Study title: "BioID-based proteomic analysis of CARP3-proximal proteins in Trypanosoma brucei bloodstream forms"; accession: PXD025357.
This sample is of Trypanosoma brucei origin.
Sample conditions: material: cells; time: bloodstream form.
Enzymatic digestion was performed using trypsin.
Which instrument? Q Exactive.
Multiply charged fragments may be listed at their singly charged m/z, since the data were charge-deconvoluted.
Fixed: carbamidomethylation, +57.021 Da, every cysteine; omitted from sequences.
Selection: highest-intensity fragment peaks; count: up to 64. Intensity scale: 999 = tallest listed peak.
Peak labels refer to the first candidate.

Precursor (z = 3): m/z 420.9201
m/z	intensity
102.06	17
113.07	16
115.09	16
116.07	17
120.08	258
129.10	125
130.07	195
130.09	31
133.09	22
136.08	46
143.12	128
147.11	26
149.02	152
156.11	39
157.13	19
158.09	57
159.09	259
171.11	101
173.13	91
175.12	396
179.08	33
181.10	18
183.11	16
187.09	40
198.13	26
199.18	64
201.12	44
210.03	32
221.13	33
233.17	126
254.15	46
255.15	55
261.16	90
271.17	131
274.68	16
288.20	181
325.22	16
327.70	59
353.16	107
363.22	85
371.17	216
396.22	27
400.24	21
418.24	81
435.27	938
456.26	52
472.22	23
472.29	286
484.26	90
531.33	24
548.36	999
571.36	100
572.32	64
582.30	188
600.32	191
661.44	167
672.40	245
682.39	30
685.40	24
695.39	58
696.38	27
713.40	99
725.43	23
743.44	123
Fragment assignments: 120.08 -> imm(F), 158.09 -> y1-17, 159.09 -> imm(W), 175.12 -> y1, 233.17 -> internal IF-28, 261.16 -> internal IF, 271.17 -> y2-17, 274.68 -> y4^2, 288.20 -> y2, 353.16 -> internal PSW-18, 371.17 -> internal PSW, 396.22 -> b4-18, 418.24 -> y3-17, 435.27 -> y3, 472.22 -> internal TPSW, 484.26 -> internal PSWL, 531.33 -> y4-17, 548.36 -> y4, 572.32 -> a5, 582.30 -> b5-18, 600.32 -> b5, 661.44 -> y5, 685.40 -> a6, 695.39 -> b6-18, 696.38 -> b6-17, 713.40 -> b6
Proposed peptides:
1. KTPSWLIFLR | 99%
PTMs: none; Formula: C62H97N15O13; Error: -0.4 ppm; Explained intensity: 66%; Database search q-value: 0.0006; Neutral mass: 1259.738 Da